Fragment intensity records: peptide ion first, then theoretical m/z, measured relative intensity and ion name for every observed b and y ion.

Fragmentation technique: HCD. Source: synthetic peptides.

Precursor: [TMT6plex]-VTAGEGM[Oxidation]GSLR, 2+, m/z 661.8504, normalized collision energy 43
175.119  100 [y1]
288.203  21 [y2]
329.239  83 [b1]
375.235  10 [y3]
430.286  35 [b2]
432.257  39 [y4]
501.323  24 [b3]
558.345  24 [b4]
636.313  2 [y6]
687.387  27 [b5]
744.409  31 [b6]
994.462  2 [y10]
1035.498  2 [b9]

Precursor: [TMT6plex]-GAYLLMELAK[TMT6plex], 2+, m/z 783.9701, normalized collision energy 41
287.192  31 [b1]
358.229  61 [b2]
376.276  49 [y1]
447.313  36 [y2]
521.292  100 [b3]
560.397  29 [y3]
634.376  92 [b4]
689.440  16 [y4]
747.460  69 [b5]
820.480  25 [y5]
878.501  32 [b6]
933.564  18 [y6]
1007.543  43 [b7]
1046.648  7 [y7]
1120.627  13 [b8]
1191.665  7 [b9]
1209.711  6 [y8]

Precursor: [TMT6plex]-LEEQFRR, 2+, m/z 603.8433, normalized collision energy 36
175.119  100 [y1]
343.254  9 [b1]
472.297  14 [b2]
516.787  16 [b6++]
601.339  16 [b3]
606.347  5 [y4]
729.398  14 [b4]
735.390  4 [y5]
864.432  5 [y6]
876.466  13 [b5]
1032.568  45 [b6]

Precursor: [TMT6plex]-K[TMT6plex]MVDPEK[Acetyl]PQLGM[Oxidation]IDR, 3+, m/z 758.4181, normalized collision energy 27
175.119  3 [y1]
359.738  1 [b2++]
409.272  3 [b3++]
466.786  100 [b4++]
473.245  5 [y8++]
558.298  1 [y9++]
579.833  4 [b6++]
607.287  2 [y5]
664.886  16 [b7++]
671.345  2 [y11++]
720.371  1 [y6]
777.442  2 [b9++]
932.564  3 [b4]
945.482  6 [y8]
1050.068  1 [b14++]
1328.765  1 [b7]
1341.683  9 [y11]

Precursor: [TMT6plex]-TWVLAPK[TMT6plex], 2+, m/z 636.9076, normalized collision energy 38
331.218  36 [b1]
376.276  18 [y1]
473.328  100 [y2]
517.297  30 [b2]
544.366  28 [y3]
616.366  33 [b3]
657.450  18 [y4]
729.450  25 [b4]
756.518  7 [y5]
800.487  20 [b5]
942.597  5 [y6]

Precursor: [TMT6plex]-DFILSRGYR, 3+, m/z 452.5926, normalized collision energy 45
175.119  30 [y1]
276.156  1 [y4++]
319.672  2 [y5++]
338.182  3 [y2]
345.197  100 [b1]
376.214  2 [y6++]
395.204  18 [y3]
432.756  3 [y7++]
492.266  68 [b2]
506.290  9 [y8++]
605.350  16 [b3]
638.337  1 [y5]
718.434  2 [b4]
751.421  2 [y6]
805.466  2 [b5]

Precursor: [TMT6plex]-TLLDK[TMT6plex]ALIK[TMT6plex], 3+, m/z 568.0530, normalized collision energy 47
331.218  75 [b1]
376.276  100 [y1]
444.302  53 [b2]
489.360  49 [y2]
515.339  23 [b5++]
515.873  32 [y5++]
550.858  27 [b6++]
557.386  22 [b3]
573.387  5 [y6++]
602.444  29 [y3]
607.400  19 [b7++]
629.929  6 [y7++]
663.942  4 [b8++]
672.413  66 [b4]
673.481  20 [y4]
686.471  5 [y8++]
1029.671  6 [b5]
1145.766  2 [y6]
1213.792  2 [b7]

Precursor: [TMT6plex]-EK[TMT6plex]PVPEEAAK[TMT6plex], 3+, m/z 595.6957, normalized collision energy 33
358.739  22 [b2++]
359.213  5 [b1]
376.276  11 [y1]
407.265  8 [b3++]
437.248  25 [y6++]
447.313  13 [y2]
456.800  100 [b4++]
518.350  13 [y3]
569.847  28 [b6++]
634.369  14 [b7++]
647.393  20 [y4]
669.887  17 [b8++]
705.406  11 [b9++]
713.937  8 [y9++]
776.435  8 [y5]
873.488  59 [y6]
912.592  16 [b4]
1069.609  11 [y8]

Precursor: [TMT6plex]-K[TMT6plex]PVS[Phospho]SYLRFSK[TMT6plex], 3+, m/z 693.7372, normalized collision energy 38
294.218  20 [b1++]
376.276  38 [y1]
383.742  14 [y4++]
392.278  5 [b3++]
440.284  16 [y5++]
463.308  28 [y2]
521.816  9 [y6++]
565.332  44 [y7++]
587.428  100 [b1]
610.376  54 [y3]
783.549  3 [b3]